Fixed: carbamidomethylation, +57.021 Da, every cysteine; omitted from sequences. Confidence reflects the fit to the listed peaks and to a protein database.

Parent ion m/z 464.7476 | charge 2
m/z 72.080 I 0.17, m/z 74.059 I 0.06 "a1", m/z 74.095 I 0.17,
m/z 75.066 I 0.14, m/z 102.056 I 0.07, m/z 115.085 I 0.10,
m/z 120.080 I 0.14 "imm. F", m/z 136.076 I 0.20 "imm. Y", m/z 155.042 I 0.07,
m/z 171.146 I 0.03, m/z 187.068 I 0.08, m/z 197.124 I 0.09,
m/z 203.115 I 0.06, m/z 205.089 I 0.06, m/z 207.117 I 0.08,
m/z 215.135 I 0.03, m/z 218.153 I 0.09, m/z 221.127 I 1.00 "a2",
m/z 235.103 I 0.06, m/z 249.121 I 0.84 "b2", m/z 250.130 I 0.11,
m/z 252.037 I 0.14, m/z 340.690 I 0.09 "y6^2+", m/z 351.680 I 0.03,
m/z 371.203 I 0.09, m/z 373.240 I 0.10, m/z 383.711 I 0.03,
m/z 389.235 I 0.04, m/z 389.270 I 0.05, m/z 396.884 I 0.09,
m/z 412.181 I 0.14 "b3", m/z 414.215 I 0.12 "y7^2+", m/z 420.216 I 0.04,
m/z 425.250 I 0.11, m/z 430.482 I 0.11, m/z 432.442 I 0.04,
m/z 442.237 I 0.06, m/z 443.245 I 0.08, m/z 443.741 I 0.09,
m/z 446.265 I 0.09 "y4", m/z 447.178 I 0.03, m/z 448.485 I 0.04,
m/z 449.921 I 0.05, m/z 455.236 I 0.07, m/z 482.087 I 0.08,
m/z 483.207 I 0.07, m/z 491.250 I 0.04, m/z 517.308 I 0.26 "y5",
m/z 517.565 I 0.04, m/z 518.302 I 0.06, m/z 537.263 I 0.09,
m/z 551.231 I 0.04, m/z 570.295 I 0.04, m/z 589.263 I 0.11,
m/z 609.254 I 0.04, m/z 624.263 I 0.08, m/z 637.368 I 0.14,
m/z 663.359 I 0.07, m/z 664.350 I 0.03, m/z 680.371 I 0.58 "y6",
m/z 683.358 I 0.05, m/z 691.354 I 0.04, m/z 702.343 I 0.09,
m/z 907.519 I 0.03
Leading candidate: TFYAGKAK(+43.01)
Probability: 45%
Next best: TFYAGK(+43.01)AK [45%]
The site of the modification is ambiguous.
Protein: Malate dehydrogenase (L484_018688, W9S9W9)
Residues: 191-198

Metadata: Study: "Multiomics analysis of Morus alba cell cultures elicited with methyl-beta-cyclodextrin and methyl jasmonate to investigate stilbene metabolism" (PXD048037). The sample analysed here came from Morus alba. Morus alba cell suspension cultures were elicited with methyl-beta-cyclodextrin plus methyl jasmonate to study stilbene biosynthesis. Elicited and control cultures were sampled over a time course, and label-free proteomics was run at 24, 48 and 72 hours alongside RNA-seq used to reannotate the genome. Experimental condition: material: suspension culture cells; extract: total protein, phenol extraction, tryptic digest. The proteins underwent trypsin digestion. Instrument = 6550 iFunnel Q-TOF LC/MS; fragmentation = CID.